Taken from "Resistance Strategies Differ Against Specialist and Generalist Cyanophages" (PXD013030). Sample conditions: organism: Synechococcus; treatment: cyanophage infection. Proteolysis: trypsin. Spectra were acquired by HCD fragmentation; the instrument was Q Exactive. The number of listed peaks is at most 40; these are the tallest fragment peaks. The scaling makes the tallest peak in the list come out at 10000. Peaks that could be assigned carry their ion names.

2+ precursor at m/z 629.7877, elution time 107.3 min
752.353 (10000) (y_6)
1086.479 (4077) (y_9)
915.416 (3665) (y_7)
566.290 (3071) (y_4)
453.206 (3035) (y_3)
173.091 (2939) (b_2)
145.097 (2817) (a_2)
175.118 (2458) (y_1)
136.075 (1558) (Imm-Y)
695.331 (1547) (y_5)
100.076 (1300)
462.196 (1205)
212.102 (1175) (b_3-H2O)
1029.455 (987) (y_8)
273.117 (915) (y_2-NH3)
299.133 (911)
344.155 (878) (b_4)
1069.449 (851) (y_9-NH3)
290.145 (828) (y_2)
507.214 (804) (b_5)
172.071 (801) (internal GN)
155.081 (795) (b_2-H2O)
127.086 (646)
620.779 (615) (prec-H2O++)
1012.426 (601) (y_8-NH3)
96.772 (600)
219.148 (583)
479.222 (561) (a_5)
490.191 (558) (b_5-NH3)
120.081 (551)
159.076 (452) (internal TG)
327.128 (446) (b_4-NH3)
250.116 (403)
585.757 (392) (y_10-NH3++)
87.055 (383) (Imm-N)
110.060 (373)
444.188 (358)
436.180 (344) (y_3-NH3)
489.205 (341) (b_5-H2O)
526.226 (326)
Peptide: ATGNYGEIYDR [99%]
PTMs: none
Elemental formula: C54H79N15O20
Monoisotopic mass: 1257.5626 Da
Precursor error: -1.4 ppm
Intensity explained: 87%
Order taken from the database: A1-T2